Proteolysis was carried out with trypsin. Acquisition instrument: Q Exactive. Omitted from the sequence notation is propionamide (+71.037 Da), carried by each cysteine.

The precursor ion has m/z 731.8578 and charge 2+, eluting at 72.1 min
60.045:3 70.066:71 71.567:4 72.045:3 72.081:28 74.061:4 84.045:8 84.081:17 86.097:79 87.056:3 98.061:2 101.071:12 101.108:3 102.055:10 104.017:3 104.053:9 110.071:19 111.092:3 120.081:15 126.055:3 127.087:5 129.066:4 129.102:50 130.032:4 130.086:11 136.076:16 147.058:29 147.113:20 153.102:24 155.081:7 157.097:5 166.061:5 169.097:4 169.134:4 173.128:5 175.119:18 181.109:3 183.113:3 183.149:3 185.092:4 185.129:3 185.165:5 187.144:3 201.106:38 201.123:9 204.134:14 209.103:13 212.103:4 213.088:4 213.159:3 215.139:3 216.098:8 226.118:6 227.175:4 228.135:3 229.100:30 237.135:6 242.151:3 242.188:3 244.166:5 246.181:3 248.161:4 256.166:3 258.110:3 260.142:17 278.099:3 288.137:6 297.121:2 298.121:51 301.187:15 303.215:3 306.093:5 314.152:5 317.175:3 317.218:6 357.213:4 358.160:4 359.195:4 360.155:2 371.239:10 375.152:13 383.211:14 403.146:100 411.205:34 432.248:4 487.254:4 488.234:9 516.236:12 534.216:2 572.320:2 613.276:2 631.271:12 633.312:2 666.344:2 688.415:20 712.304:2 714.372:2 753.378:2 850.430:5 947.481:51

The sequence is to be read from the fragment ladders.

The precursor ion (m/z 731.8578, charge 2+) has a neutral mass of 1461.701 Da.

y series (read from the C-terminus; start 19.018, water plus a proton):
y1 147.113: +128.095 = K
y2 204.134: +57.021 = G
y3 317.218: +113.084 = L/I
y4 432.248: +115.030 = D
y6 666.344: +234.096 = a gap that fits A + Y, or F + S, or H + P (order open)
y7 753.378: +87.034 = S
y8 850.430: +97.052 = P
y9 947.481: +97.051 = P
Taking the last y ion from MH+ leaves 515.23 = an unassigned stretch

b series, N-terminal residue first, counted from a proton (1.007):
b2 229.100: +228.093 = a gap that fits D + L/I, or E + V, or M + P, or N + N (order open)
b3 403.146: +174.046 = C(+71.04)
b4 516.236: +113.090 = L/I

These steps get as far as (228.093 Da)CLPPS(234.096 Da)DLGK, leaving the gaps open. Leu and Ile weigh the same, so both are written L.

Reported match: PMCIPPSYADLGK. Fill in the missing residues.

Gap 228.093 -> PM (228.093)
Gap 234.096 -> YA (234.100)
Its calculated mass is 1461.700 Da, and the precursor gives 1461.701.

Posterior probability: 99%
Ion assignments: 60.045 Imm-S; 70.066 Imm-P; 84.081 Imm-K-17; 86.097 Imm-L/I; 101.108 Imm-K; 104.053 Imm-M; 129.102 y1-18; 130.086 y1-17; 136.076 Imm-Y; 147.113 y1; 157.097 int PS-28; 185.092 int PS; 201.106 a2; 204.134 y2; 229.100 b2; 260.142 int CI-28; 278.099 int MC-28; 288.137 int CI; 306.093 int MC; 317.218 y3; 375.152 a3; 403.146 b3; 432.248 y4; 488.234 a4; 516.236 b4; 534.216 int PSYAD; 631.271 int PPSYAD; 666.344 y6; 753.378 y7; 850.430 y8; 947.481 y9